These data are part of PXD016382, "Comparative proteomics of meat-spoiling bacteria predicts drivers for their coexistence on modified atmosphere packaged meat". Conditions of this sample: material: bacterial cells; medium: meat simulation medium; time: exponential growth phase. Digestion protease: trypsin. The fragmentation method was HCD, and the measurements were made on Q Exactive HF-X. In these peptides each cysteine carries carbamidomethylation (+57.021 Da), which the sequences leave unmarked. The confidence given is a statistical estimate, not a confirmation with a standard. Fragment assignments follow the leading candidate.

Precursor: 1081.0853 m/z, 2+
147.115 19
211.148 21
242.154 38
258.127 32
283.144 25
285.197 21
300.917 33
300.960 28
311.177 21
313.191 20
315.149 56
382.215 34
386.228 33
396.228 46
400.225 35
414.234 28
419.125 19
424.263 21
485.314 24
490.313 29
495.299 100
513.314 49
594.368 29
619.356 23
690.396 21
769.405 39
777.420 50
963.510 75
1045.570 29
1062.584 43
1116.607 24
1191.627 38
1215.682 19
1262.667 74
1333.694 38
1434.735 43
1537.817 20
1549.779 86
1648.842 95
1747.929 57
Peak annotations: y1 147.115, y4 490.313, y5 619.356, y6 690.396, y7 777.420, y8 963.510, y9 1062.584, y10 1191.627, y11 1262.667, y12 1333.694, y13 1434.735, y14 1549.779, y15 1648.842, y16 1747.929, b3 242.154, b4 313.191, b5 414.234, b6 513.314, b5-H2O 396.228, b6-H2O 495.299, b7-H2O 594.368, a4 285.197, a6 485.314
Putative peptide: LAGATVVDTAAEVWSAEMVIK
Posterior probability: 99%
Calculated mass: 2160.1137 Da
Bonds covered: 16 of 20
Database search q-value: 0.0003
From protein: Alanine dehydrogenase (ald, A0A1D2KR64)
Order taken from the database: L1-G3, M18-I20